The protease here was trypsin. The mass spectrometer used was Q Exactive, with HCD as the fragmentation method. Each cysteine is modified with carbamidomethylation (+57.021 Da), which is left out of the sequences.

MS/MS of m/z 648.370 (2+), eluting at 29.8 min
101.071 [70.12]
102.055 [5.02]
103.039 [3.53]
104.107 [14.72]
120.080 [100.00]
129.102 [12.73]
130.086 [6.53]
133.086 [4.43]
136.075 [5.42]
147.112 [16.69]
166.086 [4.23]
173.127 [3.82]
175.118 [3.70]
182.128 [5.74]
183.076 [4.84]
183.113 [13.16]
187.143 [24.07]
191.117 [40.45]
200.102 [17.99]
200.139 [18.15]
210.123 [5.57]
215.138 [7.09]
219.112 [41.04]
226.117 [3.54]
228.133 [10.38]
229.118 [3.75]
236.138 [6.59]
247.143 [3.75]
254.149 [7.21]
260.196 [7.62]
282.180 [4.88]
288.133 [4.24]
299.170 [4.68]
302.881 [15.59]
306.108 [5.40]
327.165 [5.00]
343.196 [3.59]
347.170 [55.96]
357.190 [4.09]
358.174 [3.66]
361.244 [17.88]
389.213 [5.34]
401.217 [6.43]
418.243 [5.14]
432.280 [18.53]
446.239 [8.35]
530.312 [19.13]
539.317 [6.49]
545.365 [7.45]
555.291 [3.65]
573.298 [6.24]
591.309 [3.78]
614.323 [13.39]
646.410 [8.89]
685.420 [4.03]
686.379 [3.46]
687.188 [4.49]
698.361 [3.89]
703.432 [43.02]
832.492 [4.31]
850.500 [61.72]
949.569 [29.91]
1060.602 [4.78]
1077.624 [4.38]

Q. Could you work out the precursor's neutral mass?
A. Mass (neutral) 1294.725 Da, computed as (m/z − 1.00728) × 2.

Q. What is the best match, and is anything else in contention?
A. FAQVFGTLATLK
Est. probability: 0.99
Next best: none in contention

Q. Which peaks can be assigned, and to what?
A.
m/z 147.112: y1
m/z 260.196: y2
m/z 361.244: y3
m/z 432.280: y4
m/z 545.365: y5
m/z 646.410: y6
m/z 703.432: y7
m/z 850.500: y8
m/z 949.569: y9
m/z 1077.624: y10
m/z 539.317: y10^2
m/z 219.112: b2
m/z 347.170: b3
m/z 446.239: b4
m/z 129.102: y1-H2O
m/z 130.086: y1-NH3
m/z 685.420: y7-H2O
m/z 832.492: y8-H2O
m/z 1060.602: y10-NH3
m/z 530.312: y10-H2O^2
m/z 191.117: a2
m/z 418.243: a4
m/z 187.143: int. TL-CO
m/z 200.102: int. AQ
m/z 200.139: int. QV-CO
m/z 215.138: int. TL
m/z 228.133: int. QV
m/z 247.143: int. VF
m/z 299.170: int. AQV
m/z 343.196: int. GTLA
m/z 101.071: imm Q
m/z 120.080: imm F

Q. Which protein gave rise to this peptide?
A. Transmembrane protein 186 (Tmem186, Q9CR76), residues 202 to 213.

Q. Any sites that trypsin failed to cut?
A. Missed sites: 0.